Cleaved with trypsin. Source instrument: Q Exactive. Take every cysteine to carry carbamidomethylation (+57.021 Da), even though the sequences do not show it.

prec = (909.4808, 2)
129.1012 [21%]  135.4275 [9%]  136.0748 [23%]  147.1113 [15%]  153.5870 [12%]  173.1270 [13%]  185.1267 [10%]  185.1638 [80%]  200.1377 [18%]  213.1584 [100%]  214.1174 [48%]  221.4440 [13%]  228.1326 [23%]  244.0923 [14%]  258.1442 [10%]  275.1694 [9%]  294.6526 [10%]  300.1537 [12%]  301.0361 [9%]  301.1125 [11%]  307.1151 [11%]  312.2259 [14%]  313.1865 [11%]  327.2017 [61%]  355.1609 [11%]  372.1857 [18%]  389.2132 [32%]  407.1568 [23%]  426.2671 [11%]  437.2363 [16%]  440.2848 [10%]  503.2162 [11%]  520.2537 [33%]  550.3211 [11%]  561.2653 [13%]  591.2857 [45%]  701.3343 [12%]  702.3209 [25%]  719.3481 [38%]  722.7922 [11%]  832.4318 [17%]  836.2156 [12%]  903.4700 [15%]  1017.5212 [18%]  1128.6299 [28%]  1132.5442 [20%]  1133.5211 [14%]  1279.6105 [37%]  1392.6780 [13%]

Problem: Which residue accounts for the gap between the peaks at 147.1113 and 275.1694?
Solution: Peak-to-peak difference 128.0581; matches glutamine (Q), residue mass 128.0586.

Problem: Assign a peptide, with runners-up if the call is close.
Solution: VLVNLFDNAIQAMNQK
Reliability: 0.99
Could also be: none close

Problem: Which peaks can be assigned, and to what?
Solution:
213.1584: b2
185.1638: a2
327.2017: internal-LVN
214.1174: internal-VN
591.2857: y5
719.3481: y6
1279.6105: y11
520.2537: y4
389.2132: y3
702.3209: y6-NH3
228.1326: internal-NL
129.1012: y1-H2O
1132.5442: y10
200.1377: internal-NL-CO
1017.5212: y9
372.1857: y3-NH3
832.4318: y7
903.4700: y8
147.1113: y1
312.2259: b3
1392.6780: y12
301.1125: internal-DNA
313.1865: internal-AIQ
426.2671: b4
258.1442: y2-NH3
440.2848: internal-LVNL
185.1267: internal-AI
275.1694: y2

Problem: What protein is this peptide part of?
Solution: histidine kinase (NITMOv2_1112, A0A0K2G9B4), residues 671 to 686.